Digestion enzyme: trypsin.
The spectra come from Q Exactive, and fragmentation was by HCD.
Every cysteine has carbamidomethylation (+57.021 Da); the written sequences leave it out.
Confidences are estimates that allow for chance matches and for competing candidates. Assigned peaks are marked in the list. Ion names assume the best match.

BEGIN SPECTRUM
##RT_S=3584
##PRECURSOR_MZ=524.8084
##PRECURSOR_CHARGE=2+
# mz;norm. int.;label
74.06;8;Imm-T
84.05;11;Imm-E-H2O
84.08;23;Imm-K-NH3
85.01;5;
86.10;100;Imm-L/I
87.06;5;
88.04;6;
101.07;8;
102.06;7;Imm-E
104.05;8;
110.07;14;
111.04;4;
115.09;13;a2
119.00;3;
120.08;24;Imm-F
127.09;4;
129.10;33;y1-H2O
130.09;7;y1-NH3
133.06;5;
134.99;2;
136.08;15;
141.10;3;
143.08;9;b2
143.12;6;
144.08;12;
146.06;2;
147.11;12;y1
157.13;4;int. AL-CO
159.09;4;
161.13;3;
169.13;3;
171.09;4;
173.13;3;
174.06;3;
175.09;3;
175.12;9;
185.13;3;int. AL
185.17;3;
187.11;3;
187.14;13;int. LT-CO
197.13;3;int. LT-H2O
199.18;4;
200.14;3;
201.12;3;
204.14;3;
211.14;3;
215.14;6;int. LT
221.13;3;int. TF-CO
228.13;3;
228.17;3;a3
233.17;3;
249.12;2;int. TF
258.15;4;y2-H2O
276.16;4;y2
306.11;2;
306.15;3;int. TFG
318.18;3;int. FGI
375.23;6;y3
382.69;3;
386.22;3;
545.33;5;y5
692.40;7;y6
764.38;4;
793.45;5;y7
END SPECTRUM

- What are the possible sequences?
  AALTFGIVEK
Estimated probability: 99%
Other possibilities: nothing close

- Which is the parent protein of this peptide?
  3-hydroxyacyl-[acyl-carrier-protein] dehydratase (fabZ, Q1Q2X5, Kuenenia stuttgartiensis), residues 136 to 145.